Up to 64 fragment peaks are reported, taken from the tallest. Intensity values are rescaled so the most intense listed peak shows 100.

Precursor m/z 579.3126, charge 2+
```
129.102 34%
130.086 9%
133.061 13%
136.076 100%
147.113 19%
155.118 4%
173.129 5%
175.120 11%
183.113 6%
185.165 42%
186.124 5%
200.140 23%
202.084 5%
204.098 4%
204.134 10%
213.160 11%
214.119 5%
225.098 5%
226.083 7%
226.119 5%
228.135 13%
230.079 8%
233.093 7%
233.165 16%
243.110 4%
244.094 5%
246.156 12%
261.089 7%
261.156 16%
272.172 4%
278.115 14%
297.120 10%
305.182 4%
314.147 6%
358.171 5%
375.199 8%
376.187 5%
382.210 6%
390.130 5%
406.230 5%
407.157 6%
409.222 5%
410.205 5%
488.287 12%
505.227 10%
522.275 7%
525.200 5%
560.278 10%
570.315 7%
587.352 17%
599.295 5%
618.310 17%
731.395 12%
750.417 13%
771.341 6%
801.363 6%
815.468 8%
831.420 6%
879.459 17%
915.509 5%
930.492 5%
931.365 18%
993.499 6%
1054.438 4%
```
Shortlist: {"QNALIIEDNK": "99%"}
Share of listed intensity explained: 28%
Backbone bonds with an ion: 8 of 9
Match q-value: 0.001
Measured neutral mass: 1156.611 Da
Order not shown by the fragments: Q1-N2
Ion assignments:
```
129.102 34% (y1-H2O)
130.086 9% (y1-NH3)
133.061 13% (?)
136.076 100% (?)
147.113 19% (y1)
155.118 4% (?)
173.129 5% (?)
175.120 11% (?)
183.113 6% (?)
185.165 42% (?)
186.124 5% (?)
200.140 23% (?)
202.084 5% (?)
204.098 4% (?)
204.134 10% (?)
213.160 11% (?)
214.119 5% (?)
225.098 5% (b2-H2O)
226.083 7% (b2-NH3)
226.119 5% (?)
228.135 13% (?)
230.079 8% (?)
233.093 7% (?)
233.165 16% (?)
243.110 4% (b2)
244.094 5% (?)
246.156 12% (?)
261.089 7% (?)
261.156 16% (y2)
272.172 4% (?)
278.115 14% (?)
297.120 10% (b3-NH3)
305.182 4% (?)
314.147 6% (b3)
358.171 5% (y3-H2O)
375.199 8% (?)
376.187 5% (y3)
382.210 6% (?)
390.130 5% (?)
406.230 5% (?)
407.157 6% (?)
409.222 5% (b4-H2O)
410.205 5% (b4-NH3)
488.287 12% (?)
505.227 10% (y4)
522.275 7% (?)
525.200 5% (?)
560.278 10% (?)
570.315 7% (?)
587.352 17% (?)
599.295 5% (?)
618.310 17% (y5)
731.395 12% (y6)
750.417 13% (?)
771.341 6% (?)
801.363 6% (?)
815.468 8% (?)
831.420 6% (?)
879.459 17% (b8-H2O)
915.509 5% (y8)
930.492 5% (?)
931.365 18% (?)
993.499 6% (b9-H2O)
1054.438 4% (?)
```

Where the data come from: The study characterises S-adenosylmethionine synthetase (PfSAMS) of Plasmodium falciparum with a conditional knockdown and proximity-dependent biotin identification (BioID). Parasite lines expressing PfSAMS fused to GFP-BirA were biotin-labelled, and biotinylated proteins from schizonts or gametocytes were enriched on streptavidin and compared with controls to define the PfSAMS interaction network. Peptides were generated by digestion with trypsin. For these spectra the fragmentation method was HCD.